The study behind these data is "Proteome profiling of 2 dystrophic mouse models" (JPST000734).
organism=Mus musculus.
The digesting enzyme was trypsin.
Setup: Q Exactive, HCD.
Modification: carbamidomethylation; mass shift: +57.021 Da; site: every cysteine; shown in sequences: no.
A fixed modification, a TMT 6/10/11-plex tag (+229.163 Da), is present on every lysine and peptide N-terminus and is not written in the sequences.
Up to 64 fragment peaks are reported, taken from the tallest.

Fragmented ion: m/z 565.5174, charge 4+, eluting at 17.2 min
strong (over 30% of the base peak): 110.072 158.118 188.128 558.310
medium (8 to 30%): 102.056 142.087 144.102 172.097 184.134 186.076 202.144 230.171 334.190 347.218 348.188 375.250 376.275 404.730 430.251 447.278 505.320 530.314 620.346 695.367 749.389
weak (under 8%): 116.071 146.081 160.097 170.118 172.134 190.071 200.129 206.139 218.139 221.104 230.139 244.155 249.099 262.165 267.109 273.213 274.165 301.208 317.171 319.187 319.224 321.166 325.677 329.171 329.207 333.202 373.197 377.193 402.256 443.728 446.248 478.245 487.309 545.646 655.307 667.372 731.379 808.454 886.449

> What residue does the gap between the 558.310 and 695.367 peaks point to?
That is a gap of 137.057, so it matches histidine (H) (residue mass 137.059).

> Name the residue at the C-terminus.
Residue: lysine (K).

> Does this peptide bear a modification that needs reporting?
Yes. To be listed: oxidation on M6.

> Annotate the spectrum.
102.06 imm E, 110.07 imm H, 230.17 tag ion, 244.16 y2-18(2+), 249.10 internal EH-18, 267.11 internal EH, 273.21 a1, 301.21 b1, 348.19 b4(2+), 376.28 y1, 402.26 a2, 404.73 b5(2+), 430.25 b2, 443.73 y5(2+), 478.25 b6(2+), 487.31 y2-18, 505.32 y2, 530.31 a3, 558.31 b3, 620.35 y3, 667.37 a4, 695.37 b4, 731.38 y4-18, 749.39 y4, 808.45 b5, 886.45 y5

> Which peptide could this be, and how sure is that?
#1 AEQHLM[Oxidation]CEEHEDEK, 99%

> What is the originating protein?
Tripartite motif-containing protein 54 (Trim54, Q9ERP3), residues 120 to 133.

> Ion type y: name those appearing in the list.
y1, y2, y3, y4 and y5.

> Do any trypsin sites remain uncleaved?
None.

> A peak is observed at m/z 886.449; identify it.
At m/z 886.449 the ion is y5, which denotes the last 5 residues (HEDEK), charge 1+.